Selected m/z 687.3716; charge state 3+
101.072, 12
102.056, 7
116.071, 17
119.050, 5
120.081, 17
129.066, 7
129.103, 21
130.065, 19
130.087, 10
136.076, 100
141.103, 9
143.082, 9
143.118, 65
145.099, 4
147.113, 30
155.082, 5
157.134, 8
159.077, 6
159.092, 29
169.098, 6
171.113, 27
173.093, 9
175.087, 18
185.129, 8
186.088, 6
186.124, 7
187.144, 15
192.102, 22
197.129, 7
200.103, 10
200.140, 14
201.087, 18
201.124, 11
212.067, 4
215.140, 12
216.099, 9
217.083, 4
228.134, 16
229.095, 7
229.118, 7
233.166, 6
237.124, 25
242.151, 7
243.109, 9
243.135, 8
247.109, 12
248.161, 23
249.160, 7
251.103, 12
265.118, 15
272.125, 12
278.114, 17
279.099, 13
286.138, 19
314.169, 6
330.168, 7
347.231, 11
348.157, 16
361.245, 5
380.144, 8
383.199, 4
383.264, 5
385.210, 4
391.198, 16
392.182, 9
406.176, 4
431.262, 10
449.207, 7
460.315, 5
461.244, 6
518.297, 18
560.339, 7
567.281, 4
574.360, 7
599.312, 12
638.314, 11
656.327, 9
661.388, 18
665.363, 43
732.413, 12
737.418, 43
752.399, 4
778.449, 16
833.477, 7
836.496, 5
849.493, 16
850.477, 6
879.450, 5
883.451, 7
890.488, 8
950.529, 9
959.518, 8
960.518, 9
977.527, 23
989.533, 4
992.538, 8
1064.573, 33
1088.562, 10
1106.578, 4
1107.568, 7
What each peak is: 147.113 [y1 +K]; 431.262 [y4 +GNI]; 518.297 [y5 +S]; 665.363 [y6 +F]; 778.449 [y7 +L]; 849.493 [y8 +A]; 977.527 [y9 +Q]; 1064.573 [y10 +S]; 201.087 [b2 +EA]; 314.169 [b3 +L]; 656.327 [b6 +E[Methyl]QA]; 883.451 [b8 +IN]; 129.103 [y1-H2O]; 130.087 [y1-NH3]; 959.518 [y9-H2O]; 960.518 [y9-NH3]; 567.281 [b5-H2O]; 638.314 [b6-H2O]; 102.056 [a1]; 173.093 [a2]; 385.210 [LE[Methyl]Q internal]; 406.176 [FSGN internal]; 101.072 [Q immonium]; 120.081 [F immonium]
Shortlist:
1) EALE[Methyl]QAINISQALFSGNIK: highly likely
Elemental formula: C91H150N24O30; Explained intensity: 27%; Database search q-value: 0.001; Taxon: Bacillus subtilis; Precursor neutral mass: 2059.093 Da; Order taken from the database: E1-A2, E4-A6, I7-N8, G16-I18

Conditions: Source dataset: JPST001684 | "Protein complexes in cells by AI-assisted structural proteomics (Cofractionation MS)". Sample source (organism): Bacillus subtilis subsp. subtilis str. 168. Sample conditions: strain: 168. enzyme=trypsin. Run on Q Exactive.